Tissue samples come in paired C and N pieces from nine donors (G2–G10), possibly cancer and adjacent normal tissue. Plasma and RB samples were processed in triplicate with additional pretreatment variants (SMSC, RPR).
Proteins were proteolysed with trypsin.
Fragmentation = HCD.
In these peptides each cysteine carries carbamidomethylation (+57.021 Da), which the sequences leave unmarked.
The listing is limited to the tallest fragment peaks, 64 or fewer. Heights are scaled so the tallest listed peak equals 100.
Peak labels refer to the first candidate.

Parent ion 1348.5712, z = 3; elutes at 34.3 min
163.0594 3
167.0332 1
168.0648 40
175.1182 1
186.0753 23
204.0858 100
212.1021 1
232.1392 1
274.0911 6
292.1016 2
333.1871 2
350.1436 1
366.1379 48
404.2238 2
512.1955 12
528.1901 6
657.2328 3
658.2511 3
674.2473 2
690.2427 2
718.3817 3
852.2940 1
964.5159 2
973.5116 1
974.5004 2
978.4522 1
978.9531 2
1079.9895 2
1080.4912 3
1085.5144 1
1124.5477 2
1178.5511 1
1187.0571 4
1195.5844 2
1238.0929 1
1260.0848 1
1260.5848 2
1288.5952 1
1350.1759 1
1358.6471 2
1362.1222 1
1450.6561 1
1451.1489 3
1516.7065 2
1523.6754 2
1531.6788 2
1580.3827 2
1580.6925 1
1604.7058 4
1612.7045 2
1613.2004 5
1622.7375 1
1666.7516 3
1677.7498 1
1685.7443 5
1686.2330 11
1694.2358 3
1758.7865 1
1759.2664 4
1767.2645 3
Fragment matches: 168.0648 ox HexNAc-2H2O, 175.1182 y1, 186.0753 ox HexNAc-H2O, 204.0858 ox HexNAc, 212.1021 internal-PN, 232.1392 y2, 333.1871 y3, 366.1379 ox HexHexNAc, 404.2238 y4, 512.1955 ox HexHexNAcFuc, 528.1901 ox Hex2HexNAc, 718.3817 y7, 964.5159 y9, 978.4522 y18²⁺, 978.9531 y18²⁺ M+1, 1085.5144 Y0²⁺, 1124.5477 y10, 1178.5511 y11-NH3, 1187.0571 Y1²⁺, 1195.5844 y11, 1260.0848 Y1+Fuc²⁺, 1260.5848 Y1+Fuc²⁺ M+1, 1288.5952 Y2²⁺, 1358.6471 y12, 1450.6561 Y4²⁺, 1451.1489 Y4²⁺ M+1, 1516.7065 y14, 1531.6788 Y5²⁺
Likeliest peptide: ITPNNNGTYACFVSNLATGR carrying about 1874 Da of N-glycan of unsettled composition
Reliability: high